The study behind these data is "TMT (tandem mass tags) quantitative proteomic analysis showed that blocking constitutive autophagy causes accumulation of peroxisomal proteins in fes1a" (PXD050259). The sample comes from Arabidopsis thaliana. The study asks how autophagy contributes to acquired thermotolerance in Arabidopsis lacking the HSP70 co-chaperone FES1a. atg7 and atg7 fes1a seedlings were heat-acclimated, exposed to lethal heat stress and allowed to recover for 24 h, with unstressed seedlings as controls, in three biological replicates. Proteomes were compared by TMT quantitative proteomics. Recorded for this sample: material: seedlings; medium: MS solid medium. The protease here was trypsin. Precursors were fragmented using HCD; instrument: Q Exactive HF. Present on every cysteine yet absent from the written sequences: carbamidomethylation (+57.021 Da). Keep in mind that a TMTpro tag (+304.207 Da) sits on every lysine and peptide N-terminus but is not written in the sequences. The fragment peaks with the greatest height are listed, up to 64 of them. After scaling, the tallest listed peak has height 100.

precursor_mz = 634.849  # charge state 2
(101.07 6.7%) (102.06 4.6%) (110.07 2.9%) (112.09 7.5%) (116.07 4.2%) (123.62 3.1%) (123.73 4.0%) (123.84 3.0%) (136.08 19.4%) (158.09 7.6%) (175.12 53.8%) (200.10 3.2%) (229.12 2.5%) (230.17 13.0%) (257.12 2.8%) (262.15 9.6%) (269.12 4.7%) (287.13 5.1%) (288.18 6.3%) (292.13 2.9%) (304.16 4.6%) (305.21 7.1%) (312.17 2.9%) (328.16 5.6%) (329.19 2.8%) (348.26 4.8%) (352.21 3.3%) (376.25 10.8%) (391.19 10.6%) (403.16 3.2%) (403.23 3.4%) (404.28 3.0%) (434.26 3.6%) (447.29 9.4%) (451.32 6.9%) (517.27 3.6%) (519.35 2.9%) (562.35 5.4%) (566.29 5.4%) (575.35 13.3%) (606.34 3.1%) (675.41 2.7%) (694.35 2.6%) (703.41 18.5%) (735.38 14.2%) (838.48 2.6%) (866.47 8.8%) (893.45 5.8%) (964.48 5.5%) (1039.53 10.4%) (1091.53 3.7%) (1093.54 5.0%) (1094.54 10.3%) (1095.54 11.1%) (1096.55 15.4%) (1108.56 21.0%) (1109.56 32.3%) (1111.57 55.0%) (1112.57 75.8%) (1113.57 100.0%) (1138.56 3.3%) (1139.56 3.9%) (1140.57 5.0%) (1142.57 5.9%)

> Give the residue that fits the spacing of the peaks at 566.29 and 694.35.
They sit 128.06 apart, and that matches glutamine (Q) (residue mass 128.06).

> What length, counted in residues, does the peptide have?
8 residues.

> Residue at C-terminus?
Arginine (R)

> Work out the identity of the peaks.
y(1) 175.12
Imm-Y 136.08
b(4) 703.41
b(3) 575.35
b(1) 376.25
b(2) 447.29
b(5) 866.47
y(1)-NH3 158.09
Imm-R-NH3 112.09
cleaved tag 305.21
Imm-Q 101.07
y(7) 893.45
int. AQQ 328.16
y(4) 566.29
y(2)-NH3 287.13
a(1) 348.26
y(2) 304.16
Imm-E 102.06
y(3) 403.23
y(5) 694.35
a(5) 838.48

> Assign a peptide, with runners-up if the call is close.
AAQQYVER
Match probability: 0.99